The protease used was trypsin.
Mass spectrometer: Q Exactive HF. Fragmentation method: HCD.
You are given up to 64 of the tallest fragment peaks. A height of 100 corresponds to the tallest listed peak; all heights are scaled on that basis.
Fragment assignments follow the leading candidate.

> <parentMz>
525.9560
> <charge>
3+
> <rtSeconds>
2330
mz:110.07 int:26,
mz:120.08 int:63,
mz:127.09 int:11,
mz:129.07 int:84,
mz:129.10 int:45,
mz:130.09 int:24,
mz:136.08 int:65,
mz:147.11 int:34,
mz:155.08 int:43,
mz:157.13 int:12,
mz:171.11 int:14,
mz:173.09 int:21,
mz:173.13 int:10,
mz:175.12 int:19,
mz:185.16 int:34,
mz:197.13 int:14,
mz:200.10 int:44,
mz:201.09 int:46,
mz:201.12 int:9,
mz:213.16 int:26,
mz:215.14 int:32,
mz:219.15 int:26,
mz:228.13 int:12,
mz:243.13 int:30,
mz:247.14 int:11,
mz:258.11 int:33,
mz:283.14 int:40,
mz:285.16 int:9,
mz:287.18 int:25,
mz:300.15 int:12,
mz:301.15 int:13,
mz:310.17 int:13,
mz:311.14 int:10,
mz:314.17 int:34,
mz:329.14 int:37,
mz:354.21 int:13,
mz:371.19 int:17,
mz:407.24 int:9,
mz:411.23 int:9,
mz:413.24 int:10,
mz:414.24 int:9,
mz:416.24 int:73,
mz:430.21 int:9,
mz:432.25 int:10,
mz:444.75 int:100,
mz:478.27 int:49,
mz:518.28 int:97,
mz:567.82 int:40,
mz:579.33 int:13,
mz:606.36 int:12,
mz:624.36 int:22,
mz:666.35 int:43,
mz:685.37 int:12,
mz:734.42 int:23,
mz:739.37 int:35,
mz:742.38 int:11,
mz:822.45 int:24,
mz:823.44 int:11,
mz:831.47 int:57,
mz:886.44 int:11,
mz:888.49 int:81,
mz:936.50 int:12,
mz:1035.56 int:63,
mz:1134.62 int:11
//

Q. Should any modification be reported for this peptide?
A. No.

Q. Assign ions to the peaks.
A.
- y1 +K, 147.11
- y2 +Y, 310.17
- y4 +PA, 478.27
- y5 +K, 606.36
- y7 +GA, 734.42
- y8 +P, 831.47
- y8++, 416.24
- y9 +G, 888.49
- y9++, 444.75
- y10 +F, 1035.56
- y10++, 518.28
- y11 +V, 1134.62
- y11++, 567.82
- y12++ +I, 624.36
- b2 +AG, 129.07
- b3 +A, 200.10
- b4 +E, 329.14
- y1-H2O, 129.10
- y1-NH3, 130.09
- b4-H2O, 311.14
- a4, 301.15
- int GP-CO, 127.09
- int GP, 155.08
- int AE-CO, 173.09
- int IV-CO, 185.16
- int AE, 201.09
- int IV, 213.16
- int EI-CO, 215.14
- int VF-CO, 219.15
- int EI, 243.13
- int VF, 247.14
- int GAE, 258.11
- int AEI, 314.17
- int PGAK, 354.21
- int GAEI, 371.19
- int AEIV, 413.24
- Imm-F, 120.08
- Imm-Y, 136.08

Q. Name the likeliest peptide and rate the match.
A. AGAEIVFGPGAKPAYK [0.99]

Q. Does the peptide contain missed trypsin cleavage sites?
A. Zero missed sites.

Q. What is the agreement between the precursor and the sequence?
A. We calculate m/z 525.9558, so the error is +0.3 ppm.